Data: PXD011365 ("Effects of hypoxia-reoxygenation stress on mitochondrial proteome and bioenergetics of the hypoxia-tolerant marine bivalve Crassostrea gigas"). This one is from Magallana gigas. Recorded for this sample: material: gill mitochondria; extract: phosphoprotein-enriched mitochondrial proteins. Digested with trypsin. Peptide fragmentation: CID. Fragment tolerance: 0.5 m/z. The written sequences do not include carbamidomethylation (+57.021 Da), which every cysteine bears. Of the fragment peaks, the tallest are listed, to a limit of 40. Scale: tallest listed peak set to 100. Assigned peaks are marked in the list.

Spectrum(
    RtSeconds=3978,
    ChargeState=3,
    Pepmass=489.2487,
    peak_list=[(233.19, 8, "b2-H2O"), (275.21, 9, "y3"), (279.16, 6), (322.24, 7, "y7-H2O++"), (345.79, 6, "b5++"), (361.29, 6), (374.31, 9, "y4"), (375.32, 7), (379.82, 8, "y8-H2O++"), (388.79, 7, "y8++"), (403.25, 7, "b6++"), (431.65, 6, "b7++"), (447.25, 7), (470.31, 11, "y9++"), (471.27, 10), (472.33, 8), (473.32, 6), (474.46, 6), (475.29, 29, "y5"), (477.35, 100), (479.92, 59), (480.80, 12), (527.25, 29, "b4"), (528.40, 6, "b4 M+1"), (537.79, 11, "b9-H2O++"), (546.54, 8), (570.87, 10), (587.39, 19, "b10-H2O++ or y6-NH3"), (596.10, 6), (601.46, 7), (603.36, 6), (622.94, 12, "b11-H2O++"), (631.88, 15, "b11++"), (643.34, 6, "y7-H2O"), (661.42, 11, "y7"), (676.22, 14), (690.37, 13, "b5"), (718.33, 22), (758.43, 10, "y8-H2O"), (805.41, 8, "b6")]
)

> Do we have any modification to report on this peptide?
Negative.

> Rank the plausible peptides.
HLLYYDGETVAGK [99%]

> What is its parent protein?
Vacuolar protein sorting-associated protein 26B (A0A8W8NGI4), residues 37 to 49; it is shared, with other genes numbering 3.